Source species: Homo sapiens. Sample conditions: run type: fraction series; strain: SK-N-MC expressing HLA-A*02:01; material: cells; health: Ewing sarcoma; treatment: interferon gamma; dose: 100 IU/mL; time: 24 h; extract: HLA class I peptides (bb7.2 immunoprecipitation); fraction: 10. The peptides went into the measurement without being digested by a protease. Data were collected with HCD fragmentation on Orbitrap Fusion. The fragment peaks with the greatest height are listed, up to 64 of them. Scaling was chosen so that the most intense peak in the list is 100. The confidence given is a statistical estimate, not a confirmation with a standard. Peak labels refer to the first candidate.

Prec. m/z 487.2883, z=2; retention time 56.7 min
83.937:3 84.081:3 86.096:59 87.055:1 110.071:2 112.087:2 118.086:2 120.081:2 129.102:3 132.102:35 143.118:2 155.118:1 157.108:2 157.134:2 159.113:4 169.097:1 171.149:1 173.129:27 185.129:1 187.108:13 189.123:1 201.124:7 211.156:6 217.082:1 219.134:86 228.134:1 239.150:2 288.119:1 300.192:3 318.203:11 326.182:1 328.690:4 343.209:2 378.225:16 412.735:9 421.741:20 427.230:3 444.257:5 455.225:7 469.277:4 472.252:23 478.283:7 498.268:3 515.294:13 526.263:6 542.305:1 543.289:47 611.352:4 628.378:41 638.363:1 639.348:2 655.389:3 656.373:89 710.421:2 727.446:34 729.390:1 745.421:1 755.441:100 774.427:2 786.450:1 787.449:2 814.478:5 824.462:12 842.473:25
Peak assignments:
ion	m/z
y1	132.102
y2	219.134
y3	318.203
b3	343.209
b4	472.252
b5	543.289
b6	656.373
b6++	328.690
b7	755.441
b7++	378.225
b8	842.473
b8++	421.741
y2-H2O	201.124
y3-H2O	300.192
b2-NH3	239.150
b3-NH3	326.182
b4-NH3	455.225
b5-NH3	526.263
b6-H2O	638.363
b6-NH3	639.348
b8-H2O	824.462
b8-H2O++	412.735
a4	444.257
a5	515.294
a6	628.378
a7	727.446
a8	814.478
parent-H2O++	478.283
internal-AI-CO	157.134
internal-VS-CO	159.113
internal-VS-H2O	169.097
internal-AI	185.129
internal-VS	187.108
internal-SE	217.082
internal-SEA	288.119
Imm-L/I	86.096
Imm-R-NH3	112.087
Plausible peptides: {"RVSEAIVSI": 0.99}
Mods: none
Calculated mass: 972.5604 Da
Precursor mass error: +1.7 ppm
Bonds covered: 6 of 8
Source protein: ATP-binding cassette sub-family C member 4 (ABCC4, O15439)
Protein positions: 375-383
Residues the ladder does not order: R1-S3